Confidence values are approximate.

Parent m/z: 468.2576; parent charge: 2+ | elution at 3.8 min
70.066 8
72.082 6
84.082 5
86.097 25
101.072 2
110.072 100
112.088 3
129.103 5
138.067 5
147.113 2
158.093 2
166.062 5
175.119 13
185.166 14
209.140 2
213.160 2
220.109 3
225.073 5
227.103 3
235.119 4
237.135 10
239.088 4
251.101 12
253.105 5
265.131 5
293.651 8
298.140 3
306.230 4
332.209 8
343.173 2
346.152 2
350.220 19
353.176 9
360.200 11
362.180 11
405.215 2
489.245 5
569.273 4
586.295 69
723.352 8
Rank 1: IVHPEANR
ID confidence: 0.99
Mods: none; Chemical formula: C40H66N14O12; Precursor error: +2.3 ppm; Backbone bonds with an ion: 5 of 7; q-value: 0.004; From protein: Large ribosomal subunit protein uL23 (rplW, A0A0K2G9I7); Position in protein: 31-38
Peak annotations: imm P at 70.066, imm V at 72.082, imm L/I at 86.097, imm H at 110.072, imm R-NH3 at 112.088, y1-NH3 at 158.093, y1 at 175.119, a2 at 185.166, int VH-CO at 209.140, b2 at 213.160, int PE at 227.103, int HP at 235.119, int VH at 237.135, y5++ at 293.651, int PEA at 298.140, b3-H2O at 332.209, y3-NH3 at 343.173, b3 at 350.220, y6-H2O++ at 353.176, y3 at 360.200, y6++ at 362.180, y4 at 489.245, y5-NH3 at 569.273, y5 at 586.295, y6 at 723.352

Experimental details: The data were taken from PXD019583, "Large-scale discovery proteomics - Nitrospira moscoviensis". The sample derives from Nitrospira moscoviensis. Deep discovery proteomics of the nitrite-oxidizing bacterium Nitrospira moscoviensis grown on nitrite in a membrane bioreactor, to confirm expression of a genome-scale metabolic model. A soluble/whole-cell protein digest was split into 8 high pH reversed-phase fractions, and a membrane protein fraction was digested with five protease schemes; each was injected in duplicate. Recorded for this sample: strain: M-1; genome: NZ_CP011801.1; material: cells; medium: NOB mineral salts medium with nitrite; setting: membrane bioreactor, steady state; extract: membrane protein fraction (DDM solubilised). The proteins had been digested by trypsin. Analysis was carried out on Q Exactive.